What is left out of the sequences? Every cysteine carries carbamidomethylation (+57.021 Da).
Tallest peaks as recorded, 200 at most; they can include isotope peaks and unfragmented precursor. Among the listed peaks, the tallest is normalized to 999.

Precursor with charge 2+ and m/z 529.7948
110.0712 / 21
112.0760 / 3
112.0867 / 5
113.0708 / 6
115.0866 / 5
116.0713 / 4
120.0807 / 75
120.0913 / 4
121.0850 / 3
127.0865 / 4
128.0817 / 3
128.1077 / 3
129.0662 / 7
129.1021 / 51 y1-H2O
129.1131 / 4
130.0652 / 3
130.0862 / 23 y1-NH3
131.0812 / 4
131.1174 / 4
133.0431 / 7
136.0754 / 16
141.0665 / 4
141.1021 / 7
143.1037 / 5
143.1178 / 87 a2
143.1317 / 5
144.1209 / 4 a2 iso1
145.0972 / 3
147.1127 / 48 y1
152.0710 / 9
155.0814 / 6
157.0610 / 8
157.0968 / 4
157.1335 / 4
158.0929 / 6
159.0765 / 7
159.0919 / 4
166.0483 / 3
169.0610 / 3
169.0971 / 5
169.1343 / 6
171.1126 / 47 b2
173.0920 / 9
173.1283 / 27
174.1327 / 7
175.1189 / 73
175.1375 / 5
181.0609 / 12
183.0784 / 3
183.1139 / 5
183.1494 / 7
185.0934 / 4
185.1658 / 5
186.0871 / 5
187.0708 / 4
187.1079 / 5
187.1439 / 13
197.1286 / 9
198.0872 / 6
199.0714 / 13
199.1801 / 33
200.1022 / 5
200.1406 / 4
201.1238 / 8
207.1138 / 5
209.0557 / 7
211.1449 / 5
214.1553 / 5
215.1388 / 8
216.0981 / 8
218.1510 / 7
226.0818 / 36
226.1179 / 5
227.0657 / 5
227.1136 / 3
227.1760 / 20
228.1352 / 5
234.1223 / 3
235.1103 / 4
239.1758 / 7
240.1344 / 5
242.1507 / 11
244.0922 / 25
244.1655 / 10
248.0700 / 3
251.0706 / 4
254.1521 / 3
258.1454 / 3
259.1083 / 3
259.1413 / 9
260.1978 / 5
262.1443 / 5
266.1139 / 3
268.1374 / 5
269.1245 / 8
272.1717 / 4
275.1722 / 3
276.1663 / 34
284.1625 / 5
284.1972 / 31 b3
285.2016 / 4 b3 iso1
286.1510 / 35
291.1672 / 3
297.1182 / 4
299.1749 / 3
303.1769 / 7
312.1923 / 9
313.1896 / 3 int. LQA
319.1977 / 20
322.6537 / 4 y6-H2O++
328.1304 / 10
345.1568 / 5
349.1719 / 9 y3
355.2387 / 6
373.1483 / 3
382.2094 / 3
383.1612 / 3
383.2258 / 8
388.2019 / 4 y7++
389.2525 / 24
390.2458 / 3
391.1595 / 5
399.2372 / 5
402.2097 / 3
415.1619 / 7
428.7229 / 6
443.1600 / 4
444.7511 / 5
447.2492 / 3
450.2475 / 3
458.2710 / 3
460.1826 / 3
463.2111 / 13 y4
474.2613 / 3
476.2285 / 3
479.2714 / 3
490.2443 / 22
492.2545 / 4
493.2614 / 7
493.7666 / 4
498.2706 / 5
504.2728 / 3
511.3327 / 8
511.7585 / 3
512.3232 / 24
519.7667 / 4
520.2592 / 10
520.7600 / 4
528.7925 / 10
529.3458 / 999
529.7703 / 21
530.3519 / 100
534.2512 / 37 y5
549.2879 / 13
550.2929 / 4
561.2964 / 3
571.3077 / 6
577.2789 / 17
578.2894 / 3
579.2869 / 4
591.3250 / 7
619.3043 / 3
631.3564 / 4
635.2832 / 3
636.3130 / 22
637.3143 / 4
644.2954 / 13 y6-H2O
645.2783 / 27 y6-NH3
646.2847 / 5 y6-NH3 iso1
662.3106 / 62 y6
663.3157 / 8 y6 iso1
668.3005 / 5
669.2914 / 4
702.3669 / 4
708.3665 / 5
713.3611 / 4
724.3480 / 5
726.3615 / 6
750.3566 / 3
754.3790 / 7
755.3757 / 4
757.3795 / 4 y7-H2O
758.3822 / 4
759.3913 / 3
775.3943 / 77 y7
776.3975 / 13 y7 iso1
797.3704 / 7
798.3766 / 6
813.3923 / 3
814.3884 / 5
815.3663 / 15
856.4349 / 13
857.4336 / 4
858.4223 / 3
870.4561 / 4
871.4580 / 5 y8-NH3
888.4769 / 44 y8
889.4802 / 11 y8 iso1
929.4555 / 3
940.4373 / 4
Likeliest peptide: GILLQANSDK, probability 99%
Mods: none; Monoisotopic mass: 1057.5768 Da; Backbone bonds with an ion: 7 of 9; Protein match: Kinesin-like protein KIF1A (Kif1a, P33173); Taxon: Mus musculus; Observed mass: 1057.575 Da

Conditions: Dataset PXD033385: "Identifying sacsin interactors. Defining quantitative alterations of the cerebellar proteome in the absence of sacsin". The study's record names Homo sapiens and Mus musculus. Experimental condition: strain: C57BL/6; material: cerebellum; genotype: Sacs knockout; extract: whole tissue lysate (8 M urea); method: Orbitrap Exploris 480. Proteolysis: trypsin. Which fragmentation method? HCD.